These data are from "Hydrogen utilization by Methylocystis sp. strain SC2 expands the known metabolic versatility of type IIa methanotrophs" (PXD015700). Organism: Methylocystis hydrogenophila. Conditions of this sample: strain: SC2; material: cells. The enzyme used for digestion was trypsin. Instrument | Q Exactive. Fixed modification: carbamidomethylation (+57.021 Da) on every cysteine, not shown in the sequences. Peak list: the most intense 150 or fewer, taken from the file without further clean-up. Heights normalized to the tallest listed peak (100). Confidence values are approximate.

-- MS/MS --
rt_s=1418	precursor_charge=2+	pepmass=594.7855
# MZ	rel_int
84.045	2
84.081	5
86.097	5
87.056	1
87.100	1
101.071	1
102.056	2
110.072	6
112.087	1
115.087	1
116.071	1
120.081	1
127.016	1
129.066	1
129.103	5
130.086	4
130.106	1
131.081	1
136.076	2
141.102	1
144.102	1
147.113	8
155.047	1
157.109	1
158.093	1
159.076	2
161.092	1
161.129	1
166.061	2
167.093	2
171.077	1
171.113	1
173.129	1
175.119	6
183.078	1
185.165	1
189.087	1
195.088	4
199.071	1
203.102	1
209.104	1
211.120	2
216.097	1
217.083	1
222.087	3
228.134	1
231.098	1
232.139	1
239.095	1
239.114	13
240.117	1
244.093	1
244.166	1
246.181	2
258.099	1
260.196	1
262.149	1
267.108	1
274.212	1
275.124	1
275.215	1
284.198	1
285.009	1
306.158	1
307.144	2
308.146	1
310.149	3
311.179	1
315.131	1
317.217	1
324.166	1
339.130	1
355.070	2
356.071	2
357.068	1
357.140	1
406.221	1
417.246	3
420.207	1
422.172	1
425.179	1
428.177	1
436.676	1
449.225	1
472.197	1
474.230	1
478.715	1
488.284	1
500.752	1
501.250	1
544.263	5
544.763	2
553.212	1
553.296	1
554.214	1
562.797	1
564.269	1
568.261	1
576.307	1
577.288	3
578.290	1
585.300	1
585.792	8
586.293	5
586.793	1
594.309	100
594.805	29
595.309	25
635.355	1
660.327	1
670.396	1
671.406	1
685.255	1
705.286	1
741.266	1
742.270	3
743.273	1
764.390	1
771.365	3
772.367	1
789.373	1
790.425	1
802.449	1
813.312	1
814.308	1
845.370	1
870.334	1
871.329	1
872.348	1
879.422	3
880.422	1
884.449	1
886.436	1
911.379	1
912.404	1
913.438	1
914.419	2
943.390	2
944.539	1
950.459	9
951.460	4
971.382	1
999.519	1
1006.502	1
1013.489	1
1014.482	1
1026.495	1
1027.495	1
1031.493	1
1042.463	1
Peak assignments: imm(E-H2O) at 84.045, imm(K-NH3) at 84.081, imm(N) at 87.056, imm(E) at 102.056, imm(H) at 110.072, imm(F) at 120.081, y1-H2O at 129.103, y1-NH3 at 130.086, y1-H2O+i at 130.106, y1 at 147.113, a2 at 211.120, b2 at 239.114, b2+i at 240.117, y2 at 246.181, b3 at 310.149, y3 at 317.217, b4 at 425.179, b8^2 at 436.676, b9^2 at 472.197, y5 at 488.284, y10^2 at 544.263, y10^2+i at 544.763, b5 at 554.214, y6 at 635.355, y7 at 764.390, b8 at 872.348, y8 at 879.422, y8+i at 880.422, b9 at 943.390, y9 at 950.459, y9+i at 951.460, b10 at 1042.463
Best hit: THADEFGNAVK (confident)
Modifications: none; Molecular formula: C51H77N15O18; Monoisotopic mass: 1187.5571 Da; Precursor error: -0.5 ppm; Matched intensity: 24%; Residues the ladder does not order: G7-N8